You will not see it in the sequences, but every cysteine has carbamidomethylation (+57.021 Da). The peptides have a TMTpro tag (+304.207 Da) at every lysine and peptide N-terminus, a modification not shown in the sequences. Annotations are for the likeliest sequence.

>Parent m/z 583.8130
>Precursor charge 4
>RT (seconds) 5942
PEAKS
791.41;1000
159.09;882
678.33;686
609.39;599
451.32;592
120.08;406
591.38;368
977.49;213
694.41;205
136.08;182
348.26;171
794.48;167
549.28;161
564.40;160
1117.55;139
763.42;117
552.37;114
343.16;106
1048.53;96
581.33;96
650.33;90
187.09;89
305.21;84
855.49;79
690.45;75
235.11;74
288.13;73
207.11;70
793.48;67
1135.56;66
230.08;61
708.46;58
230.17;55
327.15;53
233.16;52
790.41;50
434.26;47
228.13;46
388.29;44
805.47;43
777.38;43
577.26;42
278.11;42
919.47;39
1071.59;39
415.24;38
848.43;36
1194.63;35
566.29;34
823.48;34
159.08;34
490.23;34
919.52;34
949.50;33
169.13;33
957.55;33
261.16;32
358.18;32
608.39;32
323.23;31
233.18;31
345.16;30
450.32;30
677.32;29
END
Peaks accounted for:
y1 +K 451.32
y2 +T 552.37
y3 +G 609.39
y4 +V 708.46
y5 +D 823.48
b1 +E 434.26
b2 +D 549.28
b3 +E 678.33
b4 +L 791.41
b5 +W 977.49
b6 +A 1048.53
b7 +S 1135.56
y3-H2O 591.38
y4-H2O 690.45
y5-H2O 805.47
y6-H2O 919.52
b7-H2O 1117.55
a3 650.33
a4 763.42
a5 949.50
internal AS 159.08
internal SF-CO 207.11
internal LN 228.13
internal ND 230.08
internal FL-CO 233.16
internal SF 235.11
internal FL 261.16
internal WAS-H2O 327.15
internal LND 343.16
internal WAS 345.16
internal FLND 490.23
imm F 120.08
imm W 159.09
tag ion 305.21
First choice: EDELWASFLNDVGTK, 99%
PTMs: only the fixed ones
Molecular formula: C93[13C]14H164N20[15N]4O33
Mass error: -0.6 ppm
Bond coverage: 12 of 14
Protein match: Craniofacial development protein 1 (Cfdp1, Q75UQ2)
Position in protein: 106-120
Taxon: Rattus norvegicus
Precursor neutral mass: 2331.223 Da
Order not fixed by the main ion series: F8-N10

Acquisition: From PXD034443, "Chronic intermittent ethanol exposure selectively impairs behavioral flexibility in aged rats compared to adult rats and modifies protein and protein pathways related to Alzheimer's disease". Sample: Rattus norvegicus. Conditions of this sample: material: hippocampus; time: aged (70 weeks old at start); tmt mix: ethanol gavage and water gavage rats; fraction: 1. Enzyme: trypsin. These spectra were measured on Q Exactive HF.